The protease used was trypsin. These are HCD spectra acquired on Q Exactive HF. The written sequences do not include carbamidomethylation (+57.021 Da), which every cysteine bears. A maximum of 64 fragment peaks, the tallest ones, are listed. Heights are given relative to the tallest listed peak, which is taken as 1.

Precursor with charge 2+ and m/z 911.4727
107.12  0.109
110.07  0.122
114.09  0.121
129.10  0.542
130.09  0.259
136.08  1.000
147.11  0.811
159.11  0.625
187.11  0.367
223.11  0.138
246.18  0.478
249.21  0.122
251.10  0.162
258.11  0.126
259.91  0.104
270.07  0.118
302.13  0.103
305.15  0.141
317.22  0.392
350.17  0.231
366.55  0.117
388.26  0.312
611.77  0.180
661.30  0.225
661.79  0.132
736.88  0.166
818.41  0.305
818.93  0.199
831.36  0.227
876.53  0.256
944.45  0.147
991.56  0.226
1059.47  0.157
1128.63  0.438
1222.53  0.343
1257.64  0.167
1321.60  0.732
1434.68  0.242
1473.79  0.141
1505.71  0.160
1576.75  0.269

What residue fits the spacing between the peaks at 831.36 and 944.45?
A difference of 113.09 is observed; it matches leucine or isoleucine (L/I), residue mass 113.08.

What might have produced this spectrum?
1. SVYSQEHLDYVIAAVK: high

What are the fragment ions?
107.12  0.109 n/a
110.07  0.122 Imm-H
114.09  0.121 n/a
129.10  0.542 y1-18
130.09  0.259 y1-17
136.08  1.000 Imm-Y
147.11  0.811 y1
159.11  0.625 a2
187.11  0.367 b2
223.11  0.138 int. YS-28
246.18  0.478 y2
249.21  0.122 n/a
251.10  0.162 int. YS
258.11  0.126 int. QE
259.91  0.104 n/a
270.07  0.118 n/a
302.13  0.103 n/a
305.15  0.141 n/a
317.22  0.392 y3
350.17  0.231 b3
366.55  0.117 n/a
388.26  0.312 y4
611.77  0.180 b10^2
661.30  0.225 b11^2
661.79  0.132 n/a
736.88  0.166 y13^2
818.41  0.305 y14^2
818.93  0.199 n/a
831.36  0.227 b7
876.53  0.256 n/a
944.45  0.147 b8
991.56  0.226 n/a
1059.47  0.157 b9
1128.63  0.438 y10
1222.53  0.343 b10
1257.64  0.167 n/a
1321.60  0.732 b11
1434.68  0.242 b12
1473.79  0.141 n/a
1505.71  0.160 b13
1576.75  0.269 b14

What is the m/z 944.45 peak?
The ion b8 accounts for m/z 944.45: the first 8 residues (SVYSQEHL), charge 1+.

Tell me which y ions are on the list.
y1, y2, y3, y4, y10, y13 and y14.

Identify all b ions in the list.
b2, b3, b7, b8, b9, b10, b11, b12, b13 and b14.

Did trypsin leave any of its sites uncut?
None were missed.